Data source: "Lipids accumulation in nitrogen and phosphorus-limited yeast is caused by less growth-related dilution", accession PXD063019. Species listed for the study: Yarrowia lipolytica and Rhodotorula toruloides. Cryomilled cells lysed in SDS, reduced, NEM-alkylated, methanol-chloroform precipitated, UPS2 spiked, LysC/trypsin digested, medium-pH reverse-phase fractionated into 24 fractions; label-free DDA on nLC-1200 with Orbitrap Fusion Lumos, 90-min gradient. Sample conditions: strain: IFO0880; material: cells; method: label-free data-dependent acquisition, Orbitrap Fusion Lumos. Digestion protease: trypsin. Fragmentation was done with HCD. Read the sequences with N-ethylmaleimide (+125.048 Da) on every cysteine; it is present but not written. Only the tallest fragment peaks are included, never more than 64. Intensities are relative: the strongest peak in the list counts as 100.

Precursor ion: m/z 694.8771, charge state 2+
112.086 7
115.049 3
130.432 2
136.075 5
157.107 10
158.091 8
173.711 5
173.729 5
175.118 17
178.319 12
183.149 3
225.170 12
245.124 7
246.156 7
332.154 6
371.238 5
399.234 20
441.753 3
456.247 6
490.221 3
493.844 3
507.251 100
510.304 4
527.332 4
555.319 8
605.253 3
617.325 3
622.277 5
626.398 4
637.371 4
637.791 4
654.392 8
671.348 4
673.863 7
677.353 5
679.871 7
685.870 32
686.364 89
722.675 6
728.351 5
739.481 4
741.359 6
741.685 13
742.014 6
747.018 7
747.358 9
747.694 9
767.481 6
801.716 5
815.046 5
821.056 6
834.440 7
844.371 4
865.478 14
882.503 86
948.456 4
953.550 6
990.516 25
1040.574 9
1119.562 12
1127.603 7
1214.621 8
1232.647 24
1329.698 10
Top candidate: RIEGVVIDASSSR [0.99]
Molecular formula: C57H101N19O21
Intensity explained: 74%
Cleavages seen: 11 of 12
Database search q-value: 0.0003
Neutral mass: 1387.740 Da
Annotation: 112.086 immonium R-NH3; 157.107 y1-H2O+; 158.091 y1-NH3+; 175.118 y1+; 245.124 y2-NH3+; 332.154 y3-NH3+; 371.238 a3+; 399.234 b3+; 441.753 b8++; 490.221 y5-NH3+; 507.251 y5+; 527.332 a5+; 555.319 b5+; 605.253 y6-NH3+; 622.277 y6+; 626.398 a6+; 637.371 b6-NH3+; 654.392 b6+; 685.870 prec-H2O++; 686.364 prec-NH3++; 739.481 a7+; 767.481 b7+; 834.440 y8+; 865.478 b8-NH3+; 882.503 b8+; 953.550 b9+; 990.516 y10+; 1040.574 b10+; 1119.562 y11+; 1127.603 b11+; 1214.621 b12+; 1232.647 y12+